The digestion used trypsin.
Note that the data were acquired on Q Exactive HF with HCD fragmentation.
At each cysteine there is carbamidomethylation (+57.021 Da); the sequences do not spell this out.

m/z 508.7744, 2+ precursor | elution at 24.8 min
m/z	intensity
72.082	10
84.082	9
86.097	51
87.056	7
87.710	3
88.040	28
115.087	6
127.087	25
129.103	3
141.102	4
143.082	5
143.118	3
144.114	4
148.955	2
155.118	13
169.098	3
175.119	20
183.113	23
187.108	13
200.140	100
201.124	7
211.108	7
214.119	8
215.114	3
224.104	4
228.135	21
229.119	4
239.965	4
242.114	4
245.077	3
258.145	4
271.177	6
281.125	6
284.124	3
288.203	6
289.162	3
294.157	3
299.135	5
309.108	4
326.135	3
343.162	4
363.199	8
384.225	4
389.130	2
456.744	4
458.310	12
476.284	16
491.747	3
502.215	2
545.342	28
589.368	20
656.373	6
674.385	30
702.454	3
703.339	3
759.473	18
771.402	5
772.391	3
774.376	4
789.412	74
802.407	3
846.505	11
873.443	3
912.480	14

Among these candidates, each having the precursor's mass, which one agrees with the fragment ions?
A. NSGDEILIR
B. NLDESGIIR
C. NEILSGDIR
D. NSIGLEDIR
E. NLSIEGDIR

Select B (NLDESGIIR). Matched b and y ion counts: 2 for A, 8 for B, 2 for C, 2 for D and 4 for E.

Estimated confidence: 99%
Matched peaks: y1 +R 175.119, y2 +I 288.203, y4 +GI 458.310, y5 +S 545.342, y6 +E 674.385, y7 +D 789.412, b2 +NL 228.135, b3 +D 343.162, y2-17 271.177, y6-18 656.373, y7-18 771.402, y7-17 772.391, b2-17 211.108, b3-17 326.135, a1 87.056, a2 200.140, internal LD-28 201.124, internal LD 229.119, internal DE 245.077, internal SGI 258.145, internal DESG 389.130, immonium L/I 86.097, immonium D 88.040